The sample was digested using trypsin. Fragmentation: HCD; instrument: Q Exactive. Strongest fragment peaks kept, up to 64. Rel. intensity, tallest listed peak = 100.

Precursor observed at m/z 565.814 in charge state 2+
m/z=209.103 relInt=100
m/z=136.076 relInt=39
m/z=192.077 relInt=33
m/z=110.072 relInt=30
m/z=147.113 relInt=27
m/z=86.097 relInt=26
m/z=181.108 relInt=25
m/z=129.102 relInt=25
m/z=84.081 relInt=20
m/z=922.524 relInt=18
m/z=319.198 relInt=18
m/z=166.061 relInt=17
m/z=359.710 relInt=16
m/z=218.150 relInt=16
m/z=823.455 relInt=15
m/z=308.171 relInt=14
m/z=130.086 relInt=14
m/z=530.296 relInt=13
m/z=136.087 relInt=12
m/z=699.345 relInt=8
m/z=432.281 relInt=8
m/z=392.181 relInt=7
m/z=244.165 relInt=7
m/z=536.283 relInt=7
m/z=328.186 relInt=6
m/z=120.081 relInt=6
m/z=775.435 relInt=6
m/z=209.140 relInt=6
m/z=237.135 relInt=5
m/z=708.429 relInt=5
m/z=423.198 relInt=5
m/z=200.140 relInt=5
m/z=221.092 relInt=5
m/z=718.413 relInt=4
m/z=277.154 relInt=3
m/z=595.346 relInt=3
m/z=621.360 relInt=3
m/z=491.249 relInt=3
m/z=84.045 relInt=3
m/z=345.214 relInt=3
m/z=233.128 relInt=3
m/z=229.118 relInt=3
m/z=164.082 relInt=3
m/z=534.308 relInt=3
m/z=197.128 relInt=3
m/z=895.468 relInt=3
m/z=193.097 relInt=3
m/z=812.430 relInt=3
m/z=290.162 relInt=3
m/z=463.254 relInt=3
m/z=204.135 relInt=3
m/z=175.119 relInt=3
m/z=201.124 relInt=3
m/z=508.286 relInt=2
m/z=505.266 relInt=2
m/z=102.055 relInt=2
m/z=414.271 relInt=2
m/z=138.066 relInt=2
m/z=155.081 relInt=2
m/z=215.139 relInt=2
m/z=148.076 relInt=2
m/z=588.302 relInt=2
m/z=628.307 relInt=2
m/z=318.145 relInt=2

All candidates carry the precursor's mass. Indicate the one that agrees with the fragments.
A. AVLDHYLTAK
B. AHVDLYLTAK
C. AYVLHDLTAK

Result: B, AHVDLYLTAK. b and y ions that find a matching peak: 9 for A, 15 for B and 7 for C.

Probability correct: 99%
Interpreted peaks:
84.081: K-NH3 immonium
86.097: L/I immonium
110.072: H immonium
129.102: y1-H2O
130.086: y1-NH3
136.076: Y immonium
147.113: y1
181.108: a2
197.128: internal-LT-H2O
200.140: y2-H2O
201.124: y2-NH3
209.103: b2
209.140: internal-HV-CO
215.139: internal-LT
218.150: y2
229.118: internal-DL
237.135: internal-HV
277.154: internal-LY
290.162: b3-H2O
308.171: b3
319.198: y3
328.186: internal-VDL
392.181: internal-DLY
414.271: y4-H2O
423.198: b4
432.281: y4
491.249: internal-VDLY
505.266: internal-DLYL
508.286: a5
530.296: y9++
536.283: b5
595.346: y5
699.345: b6
708.429: y6
812.430: b7
823.455: y7
895.468: b8-H2O
922.524: y8